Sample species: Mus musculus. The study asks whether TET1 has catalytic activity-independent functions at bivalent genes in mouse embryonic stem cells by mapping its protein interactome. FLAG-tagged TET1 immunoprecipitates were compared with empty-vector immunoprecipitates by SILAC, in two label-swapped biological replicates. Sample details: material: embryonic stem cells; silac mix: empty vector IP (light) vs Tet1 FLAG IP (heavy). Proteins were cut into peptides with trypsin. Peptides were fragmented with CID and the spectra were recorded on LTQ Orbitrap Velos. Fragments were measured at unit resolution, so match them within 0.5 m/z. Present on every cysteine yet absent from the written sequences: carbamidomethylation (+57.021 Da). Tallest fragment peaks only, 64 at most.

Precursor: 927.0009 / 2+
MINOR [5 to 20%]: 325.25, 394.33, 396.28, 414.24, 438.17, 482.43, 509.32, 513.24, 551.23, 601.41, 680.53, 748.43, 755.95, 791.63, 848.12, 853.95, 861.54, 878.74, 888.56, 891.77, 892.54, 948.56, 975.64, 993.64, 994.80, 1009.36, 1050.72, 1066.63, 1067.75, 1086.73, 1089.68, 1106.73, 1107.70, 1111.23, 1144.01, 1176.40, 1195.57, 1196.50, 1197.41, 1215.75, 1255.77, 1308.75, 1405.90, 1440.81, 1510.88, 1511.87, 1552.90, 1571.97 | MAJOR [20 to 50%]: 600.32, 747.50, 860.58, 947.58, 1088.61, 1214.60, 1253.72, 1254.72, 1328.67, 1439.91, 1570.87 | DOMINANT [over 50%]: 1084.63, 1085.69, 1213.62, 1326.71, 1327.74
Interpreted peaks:
325.25  b4-H2O
394.33  y3-H2O
396.28  b5-H2O
414.24  b5
509.32  b6-H2O
513.24  y4
600.32  y5
601.41  y5 13C
747.50  y6
748.43  y6 13C
755.95  y13++
791.63  y14++
848.12  y15++
860.58  y7
861.54  y7 13C
888.56  b9-H2O
891.77  y16++
947.58  y8
948.56  y8 13C
975.64  b10-H2O
993.64  b10
994.80  b10 13C
1066.63  y9-H2O
1084.63  y9
1085.69  y9 13C
1088.61  b11-H2O
1089.68  b11-H2O 13C
1106.73  b11
1107.70  b11 13C
1213.62  y10
1214.60  y10 13C
1253.72  b12
1254.72  b12 13C
1308.75  y11-H2O
1326.71  y11
1327.74  y11 13C
1439.91  y12
1440.81  y12 13C
1510.88  y13
1511.87  y13 13C
1552.90  b15-H2O
1570.87  b15
1571.97  b15 13C
Proposed sequence: ASLAAILEHSLFSTEQK[+8.0142] (0.99)
Molecular formula: C76[13C]6H133N19[15N]2O27; Theoretical neutral mass: 1851.9822 Da; Matched intensity: 80%; Protein: MORC family CW-type zinc finger protein 3 (Morc3, F7BJB9); Taxon: Mus musculus; Observed mass: 1851.987 Da; Residues whose order the peaks leave open: T14-E15, Q16-K17